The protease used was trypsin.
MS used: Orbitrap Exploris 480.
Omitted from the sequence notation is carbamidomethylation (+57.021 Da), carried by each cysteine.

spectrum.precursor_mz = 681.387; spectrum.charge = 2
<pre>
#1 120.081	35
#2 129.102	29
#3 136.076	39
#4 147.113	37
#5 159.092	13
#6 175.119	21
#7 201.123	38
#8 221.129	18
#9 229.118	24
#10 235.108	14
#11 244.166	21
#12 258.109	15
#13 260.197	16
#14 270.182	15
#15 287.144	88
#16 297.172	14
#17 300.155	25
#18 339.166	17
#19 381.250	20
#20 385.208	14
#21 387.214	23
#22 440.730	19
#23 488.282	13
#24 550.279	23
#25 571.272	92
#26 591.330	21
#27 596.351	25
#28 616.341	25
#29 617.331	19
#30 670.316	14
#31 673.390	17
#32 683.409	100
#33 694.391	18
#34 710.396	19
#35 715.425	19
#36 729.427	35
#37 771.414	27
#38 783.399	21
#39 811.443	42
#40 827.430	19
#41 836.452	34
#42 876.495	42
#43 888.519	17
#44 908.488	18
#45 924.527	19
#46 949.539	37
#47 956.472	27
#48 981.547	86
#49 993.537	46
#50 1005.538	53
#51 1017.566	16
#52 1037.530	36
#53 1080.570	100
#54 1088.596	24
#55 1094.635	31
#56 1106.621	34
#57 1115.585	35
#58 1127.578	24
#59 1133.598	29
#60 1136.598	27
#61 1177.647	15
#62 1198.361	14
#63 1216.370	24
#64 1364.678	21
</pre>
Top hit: IADILYENGLIK (good, 90%)
Modifications: none
Monoisotopic mass: 1360.7602 Da
Share of listed intensity explained: 13%
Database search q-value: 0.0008
Measured neutral mass: 1360.759 Da
Residues whose order the peaks leave open: I1-A2, E7-L10
Labelled peaks:
| m/z | ion |
|---|---|
| 147.113 | y1 |
| 260.197 | y2 |
| 673.390 | y6 |
| 836.452 | y7 |
| 949.539 | y8 |
| 1177.647 | y10 |
| 300.155 | b3 |
| 129.102 | y1-H2O |
| 136.076 | imm Y |
Looks chimeric with: EVQEFLQEIAR (2+, m/z 681.36): y1 175.119, b2 229.118, y4 488.282, y5 616.341, y6 729.427, y7 876.495, y8 1005.538, y9 1133.598